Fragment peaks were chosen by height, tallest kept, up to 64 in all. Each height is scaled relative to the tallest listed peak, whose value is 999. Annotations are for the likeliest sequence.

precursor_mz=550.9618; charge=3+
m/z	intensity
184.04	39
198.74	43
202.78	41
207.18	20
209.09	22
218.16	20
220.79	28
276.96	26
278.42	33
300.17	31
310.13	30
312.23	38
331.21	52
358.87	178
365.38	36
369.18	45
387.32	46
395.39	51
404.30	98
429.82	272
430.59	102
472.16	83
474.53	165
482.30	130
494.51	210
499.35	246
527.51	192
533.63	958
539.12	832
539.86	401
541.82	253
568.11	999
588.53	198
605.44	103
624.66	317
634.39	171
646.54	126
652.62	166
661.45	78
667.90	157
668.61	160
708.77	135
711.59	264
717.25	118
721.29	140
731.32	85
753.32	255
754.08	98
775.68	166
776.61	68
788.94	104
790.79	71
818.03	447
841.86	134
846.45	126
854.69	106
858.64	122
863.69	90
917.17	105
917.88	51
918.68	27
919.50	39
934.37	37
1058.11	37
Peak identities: y2 218.16, y3 331.21, y5 588.53, y6^2 358.87, y8 858.64, y8^2 429.82, y9^2 494.51, y10^2 568.11, y11^2 624.66, y12^2 667.90, y13^2 711.59, b4 404.30, b13^2 717.25, b3-NH3 300.17, b5-H2O 499.35, b8-H2O 846.45
Putative IDs:
1. QTSSIFEAAKQELAK [firm]
PTMs: none | Molecular formula: C72H119N19O25 | Cleavages seen: 10 of 14 | Protein's organism: Homo sapiens | Precursor neutral mass: 1649.864 Da

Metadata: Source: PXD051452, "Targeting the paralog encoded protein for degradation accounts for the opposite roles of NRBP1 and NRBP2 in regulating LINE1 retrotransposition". The sample analysed here came from Homo sapiens. Sample details: strain: MCF-7; material: cells; extract: immunoprecipitate, in-gel trypsin digest. The peptides result from digestion with trypsin. Fragment masses are of low resolution, good to about 0.5 m/z.